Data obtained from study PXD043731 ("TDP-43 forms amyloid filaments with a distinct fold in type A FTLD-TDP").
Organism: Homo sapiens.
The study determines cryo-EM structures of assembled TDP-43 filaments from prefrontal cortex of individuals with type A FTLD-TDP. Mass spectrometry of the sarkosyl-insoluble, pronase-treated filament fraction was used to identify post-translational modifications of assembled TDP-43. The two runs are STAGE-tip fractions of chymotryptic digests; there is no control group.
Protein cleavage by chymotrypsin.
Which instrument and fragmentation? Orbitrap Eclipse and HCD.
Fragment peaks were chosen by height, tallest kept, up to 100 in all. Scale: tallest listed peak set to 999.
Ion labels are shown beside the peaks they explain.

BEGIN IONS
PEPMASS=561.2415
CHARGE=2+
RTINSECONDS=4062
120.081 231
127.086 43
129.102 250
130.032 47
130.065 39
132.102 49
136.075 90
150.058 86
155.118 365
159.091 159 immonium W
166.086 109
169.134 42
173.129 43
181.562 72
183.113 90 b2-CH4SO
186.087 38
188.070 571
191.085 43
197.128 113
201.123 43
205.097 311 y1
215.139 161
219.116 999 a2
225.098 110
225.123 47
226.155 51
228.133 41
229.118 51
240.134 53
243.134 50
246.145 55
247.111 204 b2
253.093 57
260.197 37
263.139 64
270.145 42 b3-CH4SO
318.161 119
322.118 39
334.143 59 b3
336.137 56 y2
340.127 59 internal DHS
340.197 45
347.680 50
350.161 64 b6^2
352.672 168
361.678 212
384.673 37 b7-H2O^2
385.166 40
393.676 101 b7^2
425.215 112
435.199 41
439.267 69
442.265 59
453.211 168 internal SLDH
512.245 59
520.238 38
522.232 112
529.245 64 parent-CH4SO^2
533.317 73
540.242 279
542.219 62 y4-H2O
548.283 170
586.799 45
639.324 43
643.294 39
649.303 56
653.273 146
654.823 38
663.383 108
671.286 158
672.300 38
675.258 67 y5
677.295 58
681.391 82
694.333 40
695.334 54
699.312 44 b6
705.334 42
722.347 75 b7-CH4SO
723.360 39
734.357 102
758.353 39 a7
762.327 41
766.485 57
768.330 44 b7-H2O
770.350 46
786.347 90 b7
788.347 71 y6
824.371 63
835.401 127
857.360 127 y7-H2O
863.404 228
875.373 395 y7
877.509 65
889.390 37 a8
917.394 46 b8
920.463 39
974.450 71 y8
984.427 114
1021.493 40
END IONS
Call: M(ox)VSLDHSMW (prob. 99%)
Chemical formula: C48H72N12O15S2; Theoretical neutral mass: 1120.4682 Da; Precursor error: +0.3 ppm; Intensity explained: 35%; Cleavages seen: 7 of 8; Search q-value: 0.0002; Protein: Acyl-coenzyme A thioesterase 8 (ACOT8, O14734); Residues: 252-260; Species: Homo sapiens; Observed mass: 1120.468 Da